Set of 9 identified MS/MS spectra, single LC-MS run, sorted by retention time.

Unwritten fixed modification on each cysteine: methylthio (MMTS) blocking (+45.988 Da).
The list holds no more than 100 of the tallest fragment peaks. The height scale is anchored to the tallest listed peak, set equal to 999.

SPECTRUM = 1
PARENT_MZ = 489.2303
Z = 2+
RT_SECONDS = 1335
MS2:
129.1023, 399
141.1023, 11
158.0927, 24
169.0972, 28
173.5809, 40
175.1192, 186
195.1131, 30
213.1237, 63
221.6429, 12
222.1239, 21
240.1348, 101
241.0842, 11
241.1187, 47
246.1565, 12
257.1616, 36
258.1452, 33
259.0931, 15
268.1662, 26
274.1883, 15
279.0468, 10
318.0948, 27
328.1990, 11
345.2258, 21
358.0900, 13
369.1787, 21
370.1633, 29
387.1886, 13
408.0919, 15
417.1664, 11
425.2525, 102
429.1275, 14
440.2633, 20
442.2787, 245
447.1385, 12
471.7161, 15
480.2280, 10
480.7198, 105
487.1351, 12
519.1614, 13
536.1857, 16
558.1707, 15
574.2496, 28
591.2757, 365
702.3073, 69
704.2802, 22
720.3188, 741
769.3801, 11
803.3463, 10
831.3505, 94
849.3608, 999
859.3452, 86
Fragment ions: 175.1192: y1, 274.1883: y2, 345.2258: y3, 442.2787: y4, 221.6429: y4^2, 591.2757: y5, 720.3188: y6, 849.3608: y7, 258.1452: b2, 387.1886: b3, 536.1857: b4, 704.2802: b6, 803.3463: b7, 158.0927: y1-NH3, 257.1616: y2-NH3, 328.1990: y3-NH3, 425.2525: y4-NH3, 574.2496: y5-NH3, 702.3073: y6-H2O, 831.3505: y7-H2O, 240.1348: b2-H2O, 241.1187: b2-NH3, 369.1787: b3-H2O, 370.1633: b3-NH3, 519.1614: b4-NH3, 480.2280: prec-H2O^2, 480.7198: prec-NH3^2, 141.1023: internal PA-CO, 169.0972: internal PA, 241.0842: internal EE-H2O, 259.0931: internal EE, 268.1662: internal PAV, 279.0468: internal EC, 318.0948: internal CPA, 408.0919: internal EEC, 417.1664: internal CPAV, 447.1385: internal ECPA
Interpretation: KEECPAVR, 0.99
Chemical formula: C39H68N12O13S2
Precursor mass error: -1.0 ppm
Bond coverage: 7 of 7
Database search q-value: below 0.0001
From protein: Protein disulfide-isomerase (P4hb, P09103)
Protein positions: 311-318

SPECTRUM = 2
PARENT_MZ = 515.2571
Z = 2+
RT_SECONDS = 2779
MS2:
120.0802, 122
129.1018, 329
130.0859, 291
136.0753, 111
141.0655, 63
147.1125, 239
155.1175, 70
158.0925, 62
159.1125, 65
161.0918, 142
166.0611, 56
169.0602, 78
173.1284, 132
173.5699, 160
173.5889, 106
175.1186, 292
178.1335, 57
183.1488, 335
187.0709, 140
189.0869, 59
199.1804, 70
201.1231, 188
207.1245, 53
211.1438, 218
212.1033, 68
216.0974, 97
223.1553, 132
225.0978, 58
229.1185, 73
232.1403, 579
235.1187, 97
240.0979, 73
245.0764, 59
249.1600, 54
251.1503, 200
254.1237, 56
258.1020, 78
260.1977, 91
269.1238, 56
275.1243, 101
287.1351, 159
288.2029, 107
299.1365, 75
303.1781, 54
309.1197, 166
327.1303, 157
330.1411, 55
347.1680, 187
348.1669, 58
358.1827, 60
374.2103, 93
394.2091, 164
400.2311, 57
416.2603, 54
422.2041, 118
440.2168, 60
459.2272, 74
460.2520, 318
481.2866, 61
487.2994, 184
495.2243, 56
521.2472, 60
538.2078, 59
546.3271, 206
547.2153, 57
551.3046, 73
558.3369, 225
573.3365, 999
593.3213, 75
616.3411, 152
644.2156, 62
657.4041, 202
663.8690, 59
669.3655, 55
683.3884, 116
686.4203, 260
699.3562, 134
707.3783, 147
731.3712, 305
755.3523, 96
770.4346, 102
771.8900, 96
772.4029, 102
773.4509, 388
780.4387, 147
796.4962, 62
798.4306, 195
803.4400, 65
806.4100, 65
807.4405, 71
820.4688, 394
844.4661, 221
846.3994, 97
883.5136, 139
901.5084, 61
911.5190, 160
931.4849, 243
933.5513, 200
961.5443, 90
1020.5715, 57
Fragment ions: 175.1186: y1, 232.1403: y2, 303.1781: y3, 374.2103: y4, 731.3712: y9, 212.1033: b3, 299.1365: b4, 158.0925: y1-NH3
Interpretation: GGPSGATAGAAGR, 0.90
Chemical formula: C40H68N16O16
Precursor mass error: -0.3 ppm
Bond coverage: 6 of 12
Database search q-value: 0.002
From protein: Proline-rich protein 12 (Prr12, E9PYL2)
Protein positions: 347-359
Probably co-isolated: EGASILLDGR (2+), giving 187.0709: b2, 347.1680: y3, 460.2520: y4, 573.3365: y5, 686.4203: y6, 773.4509: y7, 901.5084: y9

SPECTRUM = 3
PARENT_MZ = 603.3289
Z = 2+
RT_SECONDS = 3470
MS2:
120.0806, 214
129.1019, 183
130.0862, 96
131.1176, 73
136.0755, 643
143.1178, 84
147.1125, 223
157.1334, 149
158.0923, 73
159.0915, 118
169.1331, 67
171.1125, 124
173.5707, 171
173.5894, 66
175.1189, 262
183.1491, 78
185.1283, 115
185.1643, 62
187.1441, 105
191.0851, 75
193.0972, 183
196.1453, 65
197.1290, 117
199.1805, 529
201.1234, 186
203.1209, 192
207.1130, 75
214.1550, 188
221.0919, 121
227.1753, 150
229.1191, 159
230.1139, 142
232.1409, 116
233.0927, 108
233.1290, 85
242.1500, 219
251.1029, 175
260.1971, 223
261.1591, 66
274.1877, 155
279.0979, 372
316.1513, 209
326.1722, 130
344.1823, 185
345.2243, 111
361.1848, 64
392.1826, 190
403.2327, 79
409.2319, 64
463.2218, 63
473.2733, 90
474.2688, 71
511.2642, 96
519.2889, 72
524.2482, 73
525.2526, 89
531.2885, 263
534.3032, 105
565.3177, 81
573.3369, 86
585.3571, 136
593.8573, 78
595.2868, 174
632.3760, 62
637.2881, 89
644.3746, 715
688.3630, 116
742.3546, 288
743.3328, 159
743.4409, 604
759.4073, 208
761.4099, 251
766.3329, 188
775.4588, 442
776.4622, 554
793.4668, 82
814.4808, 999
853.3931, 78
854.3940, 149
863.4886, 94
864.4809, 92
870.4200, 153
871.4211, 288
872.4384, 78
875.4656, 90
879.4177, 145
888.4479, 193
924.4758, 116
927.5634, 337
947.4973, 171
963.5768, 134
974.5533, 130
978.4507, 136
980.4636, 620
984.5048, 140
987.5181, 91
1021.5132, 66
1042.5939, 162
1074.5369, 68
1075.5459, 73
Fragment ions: 175.1189: y1, 274.1877: y2, 403.2327: y3, 531.2885: y4, 644.3746: y5, 743.4409: y6, 814.4808: y7, 927.5634: y8, 1042.5939: y9, 279.0979: b2, 392.1826: b3, 463.2218: b4, 158.0923: y1-NH3, 251.1029: a2, 136.0755: imm(Y)
Interpretation: YDIAVIQEVR, 0.99
Chemical formula: C54H88N14O17
Precursor mass error: -1.6 ppm
Bond coverage: 9 of 9
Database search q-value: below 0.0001
Probably co-isolated: LITLEEEMTK (2+), giving 147.1125: y1, 227.1753: b2, 637.2881: y5, 766.3329: y6, 879.4177: y7, 980.4636: y8

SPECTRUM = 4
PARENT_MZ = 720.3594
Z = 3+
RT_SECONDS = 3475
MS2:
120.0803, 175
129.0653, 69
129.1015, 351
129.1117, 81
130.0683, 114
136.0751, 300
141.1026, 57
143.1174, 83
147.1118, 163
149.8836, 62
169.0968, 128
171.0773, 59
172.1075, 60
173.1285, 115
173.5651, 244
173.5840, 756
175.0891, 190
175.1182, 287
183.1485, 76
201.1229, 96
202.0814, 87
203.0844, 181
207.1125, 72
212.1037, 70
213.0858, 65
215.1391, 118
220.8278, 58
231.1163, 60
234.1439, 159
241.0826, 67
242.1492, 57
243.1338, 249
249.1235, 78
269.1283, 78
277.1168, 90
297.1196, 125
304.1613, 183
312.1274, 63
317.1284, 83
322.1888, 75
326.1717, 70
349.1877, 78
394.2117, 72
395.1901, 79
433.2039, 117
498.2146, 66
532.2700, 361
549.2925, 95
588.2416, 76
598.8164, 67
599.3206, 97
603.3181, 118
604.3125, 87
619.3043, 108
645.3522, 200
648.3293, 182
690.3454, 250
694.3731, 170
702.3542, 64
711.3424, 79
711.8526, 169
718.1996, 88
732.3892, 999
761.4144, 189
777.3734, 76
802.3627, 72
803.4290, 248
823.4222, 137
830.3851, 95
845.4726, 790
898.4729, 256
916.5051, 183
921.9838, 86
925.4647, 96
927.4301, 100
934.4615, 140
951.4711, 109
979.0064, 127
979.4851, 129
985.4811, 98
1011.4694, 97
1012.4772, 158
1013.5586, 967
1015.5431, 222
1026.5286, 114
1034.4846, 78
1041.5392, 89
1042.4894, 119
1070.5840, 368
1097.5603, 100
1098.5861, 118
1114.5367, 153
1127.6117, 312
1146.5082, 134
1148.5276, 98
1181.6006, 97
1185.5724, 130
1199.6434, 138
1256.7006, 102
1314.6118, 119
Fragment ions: 175.1182: y1, 304.1613: y2, 433.2039: y3, 532.2700: y4, 645.3522: y5, 732.3892: y6, 845.4726: y7, 916.5051: y8, 1013.5586: y9, 1127.6117: y10, 921.9838: y16^2, 979.0064: y17^2, 203.0844: b2, 317.1284: b3, 1146.5082: b10, 1314.6118: b12, 175.0891: a2, 129.1117: imm(R)
Interpretation: MANSEEELKNPAISLVEER, 0.99
Chemical formula: C90H151N25O34S
Precursor mass error: -0.6 ppm
Bond coverage: 12 of 18
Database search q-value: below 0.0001
From protein: Carbohydrate sulfotransferase 1 (Chst1, Q9EQC0)
Protein positions: 387-405

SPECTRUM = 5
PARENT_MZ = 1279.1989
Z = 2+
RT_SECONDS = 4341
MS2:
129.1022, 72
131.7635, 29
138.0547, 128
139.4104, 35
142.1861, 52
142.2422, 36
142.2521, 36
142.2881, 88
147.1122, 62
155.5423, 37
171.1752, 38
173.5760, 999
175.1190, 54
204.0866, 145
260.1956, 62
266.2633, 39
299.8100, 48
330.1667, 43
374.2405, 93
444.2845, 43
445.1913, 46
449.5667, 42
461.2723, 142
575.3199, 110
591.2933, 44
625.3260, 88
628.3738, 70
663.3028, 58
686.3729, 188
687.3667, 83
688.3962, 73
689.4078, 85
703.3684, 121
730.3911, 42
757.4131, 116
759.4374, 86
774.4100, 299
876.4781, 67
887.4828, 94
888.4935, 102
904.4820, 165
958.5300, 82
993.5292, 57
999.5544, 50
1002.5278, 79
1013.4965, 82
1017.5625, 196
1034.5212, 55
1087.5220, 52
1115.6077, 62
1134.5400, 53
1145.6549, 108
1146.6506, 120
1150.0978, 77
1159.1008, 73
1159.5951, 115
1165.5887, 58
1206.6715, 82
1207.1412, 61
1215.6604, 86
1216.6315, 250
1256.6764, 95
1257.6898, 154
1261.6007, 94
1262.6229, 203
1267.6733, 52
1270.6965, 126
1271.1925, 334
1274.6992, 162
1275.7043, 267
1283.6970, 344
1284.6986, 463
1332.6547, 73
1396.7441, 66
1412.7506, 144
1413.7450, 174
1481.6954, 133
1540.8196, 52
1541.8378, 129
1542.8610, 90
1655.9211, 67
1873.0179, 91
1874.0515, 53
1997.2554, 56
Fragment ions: 147.1122: y1, 260.1956: y2, 374.2405: y3, 461.2723: y4, 688.3962: y6, 759.4374: y7, 888.4935: y8, 1002.5278: y9, 1115.6077: y10, 1283.6970: y12, 1412.7506: y13, 1540.8196: y14, 686.3729: b6, 757.4131: b7, 904.4820: b8, 1017.5625: b9, 1145.6549: b10, 1274.6992: b11, 129.1022: y1-H2O, 1150.0978: y21-NH3^2, 999.5544: b9-H2O, 1256.6764: b11-H2O, 1257.6898: b11-NH3, 876.4781: a8, 1270.6965: prec-NH3^2, 330.1667: internal ISE, 445.1913: internal SELD, 1146.6506: b10 M+1, 1271.1925: prec-NH3^2 M+1, 1284.6986: y12 M+1, 1413.7450: y13 M+1
Interpretation: KISELDAFLKEPALNEANLSNLK, 0.99
Chemical formula: C114H189N29O37
Precursor mass error: +1.3 ppm
Bond coverage: 15 of 22
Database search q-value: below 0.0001
From protein: Proteasome activator complex subunit 1 (Psme1, P97371)
Protein positions: 36-58

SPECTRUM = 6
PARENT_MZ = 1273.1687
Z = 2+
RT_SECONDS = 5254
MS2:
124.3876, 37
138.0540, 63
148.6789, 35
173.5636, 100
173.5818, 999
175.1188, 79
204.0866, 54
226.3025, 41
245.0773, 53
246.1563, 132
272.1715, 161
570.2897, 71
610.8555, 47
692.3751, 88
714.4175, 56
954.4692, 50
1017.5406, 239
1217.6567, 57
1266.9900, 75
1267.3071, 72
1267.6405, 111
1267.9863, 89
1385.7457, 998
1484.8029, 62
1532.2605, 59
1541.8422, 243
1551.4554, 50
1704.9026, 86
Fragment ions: 175.1188: y1, 246.1563: y2, 692.3751: y6, 1017.5406: y9, 1217.6567: y11, 1385.7457: y13, 1484.8029: y14, 1541.8422: y15, 1704.9026: y16, 570.2897: b7
Interpretation: VTASGPGLSAYGVPASLPVEFAIDAR, 0.90
Chemical formula: C115H181N29O36
Precursor mass error: +0.2 ppm
Bond coverage: 10 of 25
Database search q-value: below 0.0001
From protein: Filamin-B (Flnb, Q80X90)
Protein positions: 1520-1545

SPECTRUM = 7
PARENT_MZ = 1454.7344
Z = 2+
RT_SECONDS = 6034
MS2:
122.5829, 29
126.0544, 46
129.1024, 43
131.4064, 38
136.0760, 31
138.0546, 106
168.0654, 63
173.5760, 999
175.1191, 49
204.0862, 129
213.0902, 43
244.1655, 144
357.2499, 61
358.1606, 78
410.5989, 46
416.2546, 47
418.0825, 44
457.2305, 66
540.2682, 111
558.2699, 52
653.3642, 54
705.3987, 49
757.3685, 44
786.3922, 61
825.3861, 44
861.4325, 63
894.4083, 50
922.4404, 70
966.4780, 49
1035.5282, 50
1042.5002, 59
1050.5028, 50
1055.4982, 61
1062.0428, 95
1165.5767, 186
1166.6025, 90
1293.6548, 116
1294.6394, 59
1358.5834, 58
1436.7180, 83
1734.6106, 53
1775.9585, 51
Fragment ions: 244.1655: y2, 357.2499: y3, 705.3987: y6, 1165.5767: y10, 1293.6548: y11, 1062.0428: y18^2, 358.1606: b3, 457.2305: b4, 558.2699: b5, 786.3922: b7, 129.1024: y1-H2O, 1050.5028: y9-H2O, 540.2682: b5-H2O, 1055.4982: b9-H2O, 136.0760: imm(Y)
Interpretation: EEVVTIDTWMQGLLKPTCLYGQLPK, 0.90
Chemical formula: C131H210N30O38S3
Precursor mass error: -1.4 ppm
Bond coverage: 9 of 24
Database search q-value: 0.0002

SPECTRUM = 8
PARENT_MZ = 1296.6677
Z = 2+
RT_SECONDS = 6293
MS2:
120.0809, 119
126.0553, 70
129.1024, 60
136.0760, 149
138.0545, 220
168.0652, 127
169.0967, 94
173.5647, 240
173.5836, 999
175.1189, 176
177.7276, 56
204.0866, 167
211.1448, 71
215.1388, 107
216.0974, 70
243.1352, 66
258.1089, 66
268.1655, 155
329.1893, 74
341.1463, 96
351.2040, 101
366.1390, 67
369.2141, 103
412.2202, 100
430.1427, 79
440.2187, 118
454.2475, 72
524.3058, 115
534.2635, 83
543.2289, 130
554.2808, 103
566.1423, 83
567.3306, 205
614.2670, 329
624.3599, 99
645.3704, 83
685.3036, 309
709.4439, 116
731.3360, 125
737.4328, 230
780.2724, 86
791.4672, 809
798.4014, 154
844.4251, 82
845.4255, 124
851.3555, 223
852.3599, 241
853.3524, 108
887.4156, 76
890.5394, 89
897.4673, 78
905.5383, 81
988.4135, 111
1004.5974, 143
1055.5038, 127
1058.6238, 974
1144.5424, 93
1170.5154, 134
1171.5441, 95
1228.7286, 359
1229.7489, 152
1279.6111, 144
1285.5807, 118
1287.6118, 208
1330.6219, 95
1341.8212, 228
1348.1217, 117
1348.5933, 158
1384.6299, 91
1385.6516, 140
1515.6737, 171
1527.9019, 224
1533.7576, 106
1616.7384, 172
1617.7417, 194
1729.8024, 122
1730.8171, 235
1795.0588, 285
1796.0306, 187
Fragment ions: 524.3058: y4, 791.4672: y7, 890.5394: y8, 1058.6238: y10, 1228.7286: y12, 1341.8212: y13, 1527.9019: y14, 1795.0588: y17, 129.1024: y1-H2O, 566.1423: b5-H2O, 780.2724: b7-H2O, 268.1655: internal PGL, 369.2141: internal LTPG, 454.2475: internal PGLW, 567.3306: internal PGLWL, 136.0760: imm(Y)
Interpretation: CDSMTLTPGLWLGLPAVPAVTLYK, 0.90
Chemical formula: C119H190N26O32S3
Precursor mass error: +0.3 ppm
Bond coverage: 8 of 23
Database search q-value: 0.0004
From protein: Pyridoxal-dependent decarboxylase domain-containing protein 1 (Pdxdc1, Q99K01)
Protein positions: 292-315

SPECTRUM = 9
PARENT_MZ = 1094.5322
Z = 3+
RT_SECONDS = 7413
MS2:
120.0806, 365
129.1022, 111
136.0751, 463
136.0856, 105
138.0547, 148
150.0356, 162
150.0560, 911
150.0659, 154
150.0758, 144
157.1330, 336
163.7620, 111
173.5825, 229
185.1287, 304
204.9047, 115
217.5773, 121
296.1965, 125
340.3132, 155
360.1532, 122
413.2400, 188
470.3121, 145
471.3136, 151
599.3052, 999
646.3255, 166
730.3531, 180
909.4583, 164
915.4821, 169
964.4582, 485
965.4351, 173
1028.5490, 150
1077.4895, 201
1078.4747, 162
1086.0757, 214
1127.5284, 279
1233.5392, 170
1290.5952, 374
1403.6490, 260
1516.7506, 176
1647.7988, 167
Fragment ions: 599.3052: y5, 730.3531: y6, 964.4582: y8, 1127.5284: y9, 1290.5952: y10, 1403.6490: y11, 1516.7506: y12, 1647.7988: y13, 185.1287: b2, 413.2400: b4, 129.1022: y1-H2O, 157.1330: a2, 136.0751: imm(Y)
Interpretation: AIIDMYTEGVADLEIMILYYPHMPPEEK, 0.90
Chemical formula: C150H229N31O45S3
Precursor mass error: +0.1 ppm
Bond coverage: 10 of 27
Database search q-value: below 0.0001
From protein: Glutathione S-transferase A3 (Gsta3, P30115)
Protein positions: 90-117

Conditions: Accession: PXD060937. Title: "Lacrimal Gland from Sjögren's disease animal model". The sample derives from Mus musculus. Recorded for this sample: material: lacrimal gland; strain: NOR/LtJ (NOD-derived); health: Sjögren's disease model (dry eye); time: 38 weeks of age; extract: urea lysate, S-Trap tryptic digest. Protein cleavage by trypsin. Fragmentation was carried out by HCD, with Orbitrap Fusion ETD as the instrument.